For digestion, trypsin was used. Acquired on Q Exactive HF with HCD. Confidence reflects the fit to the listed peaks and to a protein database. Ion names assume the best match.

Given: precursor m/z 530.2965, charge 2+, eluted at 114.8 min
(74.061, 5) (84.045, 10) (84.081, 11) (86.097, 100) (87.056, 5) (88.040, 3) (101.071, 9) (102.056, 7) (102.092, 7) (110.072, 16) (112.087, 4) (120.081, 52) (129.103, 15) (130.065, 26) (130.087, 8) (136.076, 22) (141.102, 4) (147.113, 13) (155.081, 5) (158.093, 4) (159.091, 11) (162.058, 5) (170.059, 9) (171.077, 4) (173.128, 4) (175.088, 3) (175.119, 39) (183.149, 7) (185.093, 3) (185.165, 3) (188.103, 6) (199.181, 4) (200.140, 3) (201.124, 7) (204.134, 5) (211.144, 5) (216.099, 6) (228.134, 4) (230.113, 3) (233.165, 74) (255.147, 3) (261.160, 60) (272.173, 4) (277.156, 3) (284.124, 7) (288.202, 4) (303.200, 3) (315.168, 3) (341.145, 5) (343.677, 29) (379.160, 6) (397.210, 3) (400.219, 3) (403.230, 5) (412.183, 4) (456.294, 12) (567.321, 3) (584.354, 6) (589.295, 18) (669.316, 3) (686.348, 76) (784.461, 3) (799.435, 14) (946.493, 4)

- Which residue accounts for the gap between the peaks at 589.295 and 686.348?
  A gap of 97.053 fits proline (P), residue mass 97.053.

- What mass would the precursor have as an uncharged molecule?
  Subtract 1.00728 from the m/z and multiply the result by 2: 1058.578 Da.

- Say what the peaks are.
    175.119 y1 +R
  403.230 y3 +LD
  589.295 y5 +GE
  686.348 y6 +P
  343.677 y6++
  799.435 y7 +L
  400.219 y7++
  946.493 y8 +F
  261.160 b2 +LF
  158.093 y1-NH3
  669.316 y6-NH3
  233.165 a2
  155.081 int PG
  183.149 int LP-CO
  211.144 int LP
  284.124 int PGE
  397.210 int LPGE
  84.045 E-H2O immonium
  86.097 L/I immonium
  88.040 D immonium
  102.056 E immonium
  112.087 R-NH3 immonium
  120.081 F immonium

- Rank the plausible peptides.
  LFLPGELDR - 0.99

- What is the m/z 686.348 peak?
  It is y6 at m/z 686.348: the last 6 residues (PGELDR), charge 1+.